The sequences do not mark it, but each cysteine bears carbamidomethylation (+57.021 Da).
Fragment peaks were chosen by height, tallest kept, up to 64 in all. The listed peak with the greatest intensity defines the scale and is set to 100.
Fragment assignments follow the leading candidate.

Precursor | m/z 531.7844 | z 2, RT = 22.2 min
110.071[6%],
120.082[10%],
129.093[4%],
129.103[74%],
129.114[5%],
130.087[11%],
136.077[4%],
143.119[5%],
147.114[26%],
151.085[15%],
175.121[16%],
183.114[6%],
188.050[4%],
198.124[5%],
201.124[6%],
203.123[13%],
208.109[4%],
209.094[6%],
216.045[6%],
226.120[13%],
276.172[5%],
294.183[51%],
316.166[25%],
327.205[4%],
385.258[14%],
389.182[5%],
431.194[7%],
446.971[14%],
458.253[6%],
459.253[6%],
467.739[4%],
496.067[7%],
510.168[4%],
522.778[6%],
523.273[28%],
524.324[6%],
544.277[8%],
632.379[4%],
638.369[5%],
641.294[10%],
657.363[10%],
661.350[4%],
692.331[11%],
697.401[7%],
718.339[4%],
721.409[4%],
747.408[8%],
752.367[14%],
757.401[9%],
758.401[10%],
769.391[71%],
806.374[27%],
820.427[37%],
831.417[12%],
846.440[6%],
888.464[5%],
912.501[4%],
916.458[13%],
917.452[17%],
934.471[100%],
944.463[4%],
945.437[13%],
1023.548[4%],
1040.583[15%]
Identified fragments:
* 147.114 = y1 +K
* 294.183 = y2 +F
* 431.194 = y3 +D[Cation:Na]
* 544.277 = y4 +I
* 657.363 = y5 +L
* 820.427 = y6 +Y
* 934.471 = y7 +N
* 467.739 = y7^2
* 632.379 = b5
* 769.391 = b6 +D[Cation:Na]
* 916.458 = b7 +F
* 129.103 = y1-H2O
* 130.087 = y1-NH3
* 276.172 = y2-H2O
* 917.452 = y7-NH3
* 226.120 = b2-NH3
* 389.182 = b3-NH3
* 752.367 = b6-NH3
* 888.464 = a7
* 522.778 = precursor-H2O^2
* 523.273 = precursor-NH3^2
* 120.082 = imm F
* 136.077 = imm Y
Match: KNYLIDFK with a sodium ion in place of a proton (+21.982 Da); the site is not settled, 0.90
Taxon: Homo sapiens

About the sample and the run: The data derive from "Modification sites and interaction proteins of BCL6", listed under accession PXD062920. Material from Homo sapiens was analysed. Sample conditions: material: BCL6 immunocomplex gel band; extract: BCL6 immunoprecipitation, in-gel trypsin digest; treatment: bait: BCL6. The digestion used trypsin. Instrument: Orbitrap Fusion Lumos, HCD.